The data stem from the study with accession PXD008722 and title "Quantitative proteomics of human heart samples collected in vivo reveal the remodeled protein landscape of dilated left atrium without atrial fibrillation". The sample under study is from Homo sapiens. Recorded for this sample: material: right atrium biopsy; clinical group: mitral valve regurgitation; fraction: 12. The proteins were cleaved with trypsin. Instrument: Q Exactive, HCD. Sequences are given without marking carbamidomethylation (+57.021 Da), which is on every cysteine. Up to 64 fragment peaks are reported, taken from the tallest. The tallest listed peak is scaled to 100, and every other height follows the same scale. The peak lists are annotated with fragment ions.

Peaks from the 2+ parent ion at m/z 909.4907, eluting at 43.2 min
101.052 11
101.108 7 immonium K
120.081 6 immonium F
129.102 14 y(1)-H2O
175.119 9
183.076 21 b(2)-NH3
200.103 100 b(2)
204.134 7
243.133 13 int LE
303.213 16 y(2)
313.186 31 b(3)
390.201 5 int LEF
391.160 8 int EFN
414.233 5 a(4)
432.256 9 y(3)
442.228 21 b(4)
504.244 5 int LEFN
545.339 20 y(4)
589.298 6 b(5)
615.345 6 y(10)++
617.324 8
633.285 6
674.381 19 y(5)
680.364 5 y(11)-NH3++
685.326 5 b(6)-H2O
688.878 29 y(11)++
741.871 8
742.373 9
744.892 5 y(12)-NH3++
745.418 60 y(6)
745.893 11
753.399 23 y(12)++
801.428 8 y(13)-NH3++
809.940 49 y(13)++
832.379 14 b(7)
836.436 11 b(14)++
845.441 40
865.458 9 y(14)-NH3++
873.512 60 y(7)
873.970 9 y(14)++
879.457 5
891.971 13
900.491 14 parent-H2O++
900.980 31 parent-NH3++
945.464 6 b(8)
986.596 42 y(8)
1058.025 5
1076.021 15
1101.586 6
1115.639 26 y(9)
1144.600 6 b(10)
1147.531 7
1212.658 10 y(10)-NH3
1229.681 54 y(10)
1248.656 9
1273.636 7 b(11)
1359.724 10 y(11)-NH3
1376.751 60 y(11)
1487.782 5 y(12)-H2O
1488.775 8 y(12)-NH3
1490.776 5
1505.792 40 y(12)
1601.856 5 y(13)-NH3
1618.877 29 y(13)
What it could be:
1. AQLEFNQ[Deamidated]IKAEIERK (confidence 0.99)
Chemical formula: C80H132N22O26; Calculated monoisotopic mass: 1816.9683 Da; Explained intensity: 85%; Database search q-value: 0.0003; Residues the ladder does not order: none